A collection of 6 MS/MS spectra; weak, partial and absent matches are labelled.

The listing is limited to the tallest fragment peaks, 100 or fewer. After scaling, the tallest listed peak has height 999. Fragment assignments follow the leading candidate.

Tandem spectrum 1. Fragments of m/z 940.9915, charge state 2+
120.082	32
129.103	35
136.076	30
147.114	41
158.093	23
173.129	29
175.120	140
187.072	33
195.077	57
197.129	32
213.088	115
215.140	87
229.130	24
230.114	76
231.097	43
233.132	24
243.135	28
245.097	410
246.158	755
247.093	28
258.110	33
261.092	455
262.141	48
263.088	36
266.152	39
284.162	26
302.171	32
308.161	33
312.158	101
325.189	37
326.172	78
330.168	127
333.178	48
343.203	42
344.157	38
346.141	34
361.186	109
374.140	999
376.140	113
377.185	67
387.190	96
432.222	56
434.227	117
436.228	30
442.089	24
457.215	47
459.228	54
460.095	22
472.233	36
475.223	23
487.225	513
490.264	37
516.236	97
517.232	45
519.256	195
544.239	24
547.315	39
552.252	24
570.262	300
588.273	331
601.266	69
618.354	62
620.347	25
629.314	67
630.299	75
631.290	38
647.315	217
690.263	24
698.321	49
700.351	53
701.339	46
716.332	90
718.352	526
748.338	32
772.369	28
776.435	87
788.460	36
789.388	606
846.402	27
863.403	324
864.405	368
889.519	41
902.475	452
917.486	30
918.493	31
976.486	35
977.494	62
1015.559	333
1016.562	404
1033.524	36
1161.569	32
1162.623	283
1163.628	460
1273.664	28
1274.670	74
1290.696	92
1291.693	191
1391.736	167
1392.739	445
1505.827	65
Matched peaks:
mz,ion
147.114,y1+ +K
776.435,y8+
889.519,y9+ +L
601.266,b5+
748.338,b6+ +F
129.103,y1-H2O+
1391.736,y13-H2O+
1392.739,y13-NH3+
120.082,imm. F
Interpretation: [+27.9949]-LAMQEFMILPVGAASFK
Match confidence: 40%
Other contenders: none in contention
Precursor neutral mass: 1879.968 Da

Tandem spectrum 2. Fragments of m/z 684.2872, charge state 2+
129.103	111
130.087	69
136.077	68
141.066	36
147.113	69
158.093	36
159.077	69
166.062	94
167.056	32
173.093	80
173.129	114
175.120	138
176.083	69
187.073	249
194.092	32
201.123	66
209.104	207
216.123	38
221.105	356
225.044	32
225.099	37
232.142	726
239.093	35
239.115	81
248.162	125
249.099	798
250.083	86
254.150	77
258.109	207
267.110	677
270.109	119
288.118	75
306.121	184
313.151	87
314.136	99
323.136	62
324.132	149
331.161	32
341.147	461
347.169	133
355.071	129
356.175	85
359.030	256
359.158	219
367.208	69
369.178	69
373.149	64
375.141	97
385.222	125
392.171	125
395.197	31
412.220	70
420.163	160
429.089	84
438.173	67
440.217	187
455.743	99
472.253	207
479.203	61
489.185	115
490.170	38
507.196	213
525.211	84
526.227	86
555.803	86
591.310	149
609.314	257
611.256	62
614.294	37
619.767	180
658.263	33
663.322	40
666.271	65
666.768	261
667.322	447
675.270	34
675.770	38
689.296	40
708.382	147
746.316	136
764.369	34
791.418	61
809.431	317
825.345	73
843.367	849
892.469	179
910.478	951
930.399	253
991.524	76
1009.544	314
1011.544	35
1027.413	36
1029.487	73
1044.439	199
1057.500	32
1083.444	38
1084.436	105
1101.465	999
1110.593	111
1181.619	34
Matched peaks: nothing assigned
Interpretation: unidentified
Precursor neutral mass: 1366.560 Da

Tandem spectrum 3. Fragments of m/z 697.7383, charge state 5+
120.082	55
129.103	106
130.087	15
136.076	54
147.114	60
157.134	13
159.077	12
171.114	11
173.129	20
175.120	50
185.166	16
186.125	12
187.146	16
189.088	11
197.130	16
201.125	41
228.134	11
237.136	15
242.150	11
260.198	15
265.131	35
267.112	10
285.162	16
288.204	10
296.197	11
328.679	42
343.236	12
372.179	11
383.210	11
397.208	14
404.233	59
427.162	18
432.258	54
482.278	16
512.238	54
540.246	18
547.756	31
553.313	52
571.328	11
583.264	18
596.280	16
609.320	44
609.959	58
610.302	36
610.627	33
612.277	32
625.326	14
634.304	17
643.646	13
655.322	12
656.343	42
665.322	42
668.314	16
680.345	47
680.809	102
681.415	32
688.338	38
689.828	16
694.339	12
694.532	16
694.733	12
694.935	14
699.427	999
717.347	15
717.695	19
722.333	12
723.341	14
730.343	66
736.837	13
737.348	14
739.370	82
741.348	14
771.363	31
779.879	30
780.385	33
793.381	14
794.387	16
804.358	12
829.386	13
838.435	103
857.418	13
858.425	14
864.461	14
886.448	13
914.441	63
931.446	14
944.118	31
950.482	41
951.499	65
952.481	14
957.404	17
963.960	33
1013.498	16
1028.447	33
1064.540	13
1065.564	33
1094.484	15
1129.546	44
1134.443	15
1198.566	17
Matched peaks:
mz,ion
175.120,y1+ +R
288.204,y2+ +I
432.258,y4+ +GS
285.162,y5++ +H
656.343,y6+ +S
328.679,y6++
771.363,y7+ +D
1094.484,y10+ +GEH
547.756,y10++
612.277,y11++ +E
680.809,y12++ +H
730.343,y13++ +V
779.879,y14++ +V
717.347,y19+++
957.404,b8+
1028.447,b9+ +A
1198.566,b11+ +IG
668.314,b12++ +H
736.837,b13++ +H
793.381,b14++ +I
857.418,b15++ +Q
914.441,b16++ +N
609.959,b16+++
963.960,b17++ +V
1013.498,b18++ +V
189.088,a2+
694.339,precursor-NH3^5
242.150,internal AIG
120.082,imm. F
780.385,y14++ M+1
Interpretation: SENH[+57.0215]VFADAIGHHIQNVVVHEGEHDSHGSIR
Match confidence: 50%
Other contenders: SE[+57.0215]NHVFADAIGHHIQNVVVHEGEHDSHGSIR [10%]; [+57.0215]-SENHVFADAIGHHIQNVVVHEGEHDSHGSIR [5%]
Localization is not certain.
Precursor neutral mass: 3483.655 Da

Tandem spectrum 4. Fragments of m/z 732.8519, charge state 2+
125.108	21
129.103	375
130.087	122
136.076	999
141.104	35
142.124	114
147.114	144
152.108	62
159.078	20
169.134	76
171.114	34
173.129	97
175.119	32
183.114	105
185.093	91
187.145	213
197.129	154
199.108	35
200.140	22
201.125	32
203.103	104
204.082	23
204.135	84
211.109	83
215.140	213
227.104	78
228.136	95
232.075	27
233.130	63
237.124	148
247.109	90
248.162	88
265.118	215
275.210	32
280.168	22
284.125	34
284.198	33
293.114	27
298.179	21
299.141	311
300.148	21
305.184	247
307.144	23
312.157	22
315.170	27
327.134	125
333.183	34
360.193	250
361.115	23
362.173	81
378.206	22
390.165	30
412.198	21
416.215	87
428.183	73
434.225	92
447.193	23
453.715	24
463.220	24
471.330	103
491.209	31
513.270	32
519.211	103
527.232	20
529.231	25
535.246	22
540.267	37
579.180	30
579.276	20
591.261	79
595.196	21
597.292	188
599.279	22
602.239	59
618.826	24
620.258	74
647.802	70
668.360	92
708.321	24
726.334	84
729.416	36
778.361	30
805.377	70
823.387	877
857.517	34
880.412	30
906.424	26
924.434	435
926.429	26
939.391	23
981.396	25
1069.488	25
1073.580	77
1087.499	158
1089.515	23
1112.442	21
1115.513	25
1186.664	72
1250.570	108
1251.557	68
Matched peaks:
mz,ion
147.114,y1+ +K
248.162,y2+ +T
434.225,y3+ +E[+57.0215]
597.292,y4+ +Y
726.334,y5+ +E
823.387,y6+ +P
412.198,y6++
924.434,y7+ +T
1087.499,y8+ +Y
1250.570,y9+ +Y
215.140,b2+ +LT
378.206,b3+ +Y
129.103,y1-H2O+
130.087,y1-NH3+
416.215,y3-H2O+
579.276,y4-H2O+
708.321,y5-H2O+
805.377,y6-H2O+
906.424,y7-H2O+
453.715,y7-H2O++
1069.488,y8-H2O+
535.246,y8-H2O++
197.129,b2-H2O+
360.193,b3-H2O+
187.145,a2+
171.114,internal TP-CO
199.108,internal TP
227.104,internal PE
237.124,internal TY-CO
247.109,internal TY-H2O
265.118,internal TY
293.114,internal EY
299.141,internal YY-CO
327.134,internal YY
362.173,internal YTP
390.165,internal PEY
428.183,internal TYY
529.231,internal TYYT
136.076,imm. Y
Interpretation: LTYYTPEYE[+57.0215]TK
Match confidence: 70%
Other contenders: none in contention
Precursor neutral mass: 1463.689 Da

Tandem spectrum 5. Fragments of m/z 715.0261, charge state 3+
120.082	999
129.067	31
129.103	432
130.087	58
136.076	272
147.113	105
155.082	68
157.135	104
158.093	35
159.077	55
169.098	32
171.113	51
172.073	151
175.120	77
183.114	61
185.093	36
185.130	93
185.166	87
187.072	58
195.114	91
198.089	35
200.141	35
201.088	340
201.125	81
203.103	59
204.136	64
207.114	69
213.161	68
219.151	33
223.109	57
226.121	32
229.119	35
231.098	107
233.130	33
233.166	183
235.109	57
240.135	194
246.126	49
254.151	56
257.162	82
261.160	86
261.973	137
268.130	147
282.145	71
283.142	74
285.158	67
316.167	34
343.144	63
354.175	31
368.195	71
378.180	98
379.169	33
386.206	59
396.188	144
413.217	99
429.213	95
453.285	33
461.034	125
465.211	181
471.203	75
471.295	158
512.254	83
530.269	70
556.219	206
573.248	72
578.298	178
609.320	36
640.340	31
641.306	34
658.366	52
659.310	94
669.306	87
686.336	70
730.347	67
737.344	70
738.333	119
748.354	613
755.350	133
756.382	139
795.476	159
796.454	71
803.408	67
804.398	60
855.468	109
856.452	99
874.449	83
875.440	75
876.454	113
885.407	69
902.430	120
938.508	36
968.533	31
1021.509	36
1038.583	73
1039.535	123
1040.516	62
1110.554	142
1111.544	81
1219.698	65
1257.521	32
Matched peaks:
mz,ion
748.354,y7+
876.454,y8+ +K
1110.554,y10+ +AY
285.158,b2+ +[+57.0215]-QV
413.217,b3+ +Q
573.248,b4+ +C[+57.0215]
686.336,b5+ +I
201.088,y2-H2O+
730.347,y7-H2O+
1021.509,y9-H2O+
268.130,b2-NH3+
396.188,b3-NH3+
556.219,b4-NH3+
669.306,b5-NH3+
755.350,b6-H2O+
902.430,b7-H2O+
158.093,a1+
257.162,a2+
282.145,internal PPS
429.213,internal PPSF
659.310,internal PPSFTE
120.082,imm. F
136.076,imm. Y
Interpretation: [+57.0215]-QVQC[+57.0215]ISFIAYKPPSFTEA
Match confidence: 40%
Other contenders: none in contention
Precursor neutral mass: 2142.056 Da

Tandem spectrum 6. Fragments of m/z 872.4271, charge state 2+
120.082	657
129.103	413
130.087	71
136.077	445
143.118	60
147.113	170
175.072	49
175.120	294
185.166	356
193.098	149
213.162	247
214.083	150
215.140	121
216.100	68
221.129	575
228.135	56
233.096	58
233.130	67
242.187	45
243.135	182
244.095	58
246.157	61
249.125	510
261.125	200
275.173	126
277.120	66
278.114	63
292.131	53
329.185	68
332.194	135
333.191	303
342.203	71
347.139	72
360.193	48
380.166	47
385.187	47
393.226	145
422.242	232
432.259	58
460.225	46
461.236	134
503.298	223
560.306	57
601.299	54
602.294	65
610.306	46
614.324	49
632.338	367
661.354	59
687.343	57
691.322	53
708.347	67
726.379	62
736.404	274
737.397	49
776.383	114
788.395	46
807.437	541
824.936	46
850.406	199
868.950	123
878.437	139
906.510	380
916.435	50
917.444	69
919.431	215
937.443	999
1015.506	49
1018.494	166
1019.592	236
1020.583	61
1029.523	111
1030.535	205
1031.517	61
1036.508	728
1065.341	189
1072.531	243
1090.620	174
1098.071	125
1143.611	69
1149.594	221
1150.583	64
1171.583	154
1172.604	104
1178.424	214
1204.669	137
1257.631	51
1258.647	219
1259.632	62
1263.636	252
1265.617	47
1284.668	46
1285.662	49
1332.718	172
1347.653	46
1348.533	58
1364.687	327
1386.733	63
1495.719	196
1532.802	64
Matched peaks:
mz,ion
175.120,y1+ +R
246.157,y2+ +A
333.191,y3+ +S
432.259,y4+ +V
503.298,y5+ +A
632.338,y6+ +E
850.406,y7+ +W[+31.9898]
937.443,y8+ +S
1036.508,y9+ +V
1149.594,y10+ +L
1263.636,y11+ +N
1364.687,y12+ +T
1495.719,y13+ +M
249.125,b2+ +TF
380.166,b3+ +M
708.347,b6+ +TNL
614.324,y6-H2O+
919.431,y8-H2O+
460.225,y8-H2O++
1018.494,y9-H2O+
1347.653,y12-NH3+
691.322,b6-NH3+
221.129,a2+
185.166,internal LV-CO
213.162,internal LV
216.100,internal TN
228.135,internal NL
233.096,internal MT
329.185,internal TNL
347.139,internal MTN
120.082,imm. F
Interpretation: TFMTNLVSW[+31.9898]EAVSAR
Match confidence: 90%
Other contenders: none in contention
Share of listed intensity explained: 47%
Bonds covered: 13 of 14
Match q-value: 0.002
Precursor neutral mass: 1742.840 Da

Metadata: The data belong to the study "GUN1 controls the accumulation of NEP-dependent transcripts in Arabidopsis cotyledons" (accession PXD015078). Organism: Arabidopsis thaliana. Proteins were digested with trypsin. Measured on Q Exactive.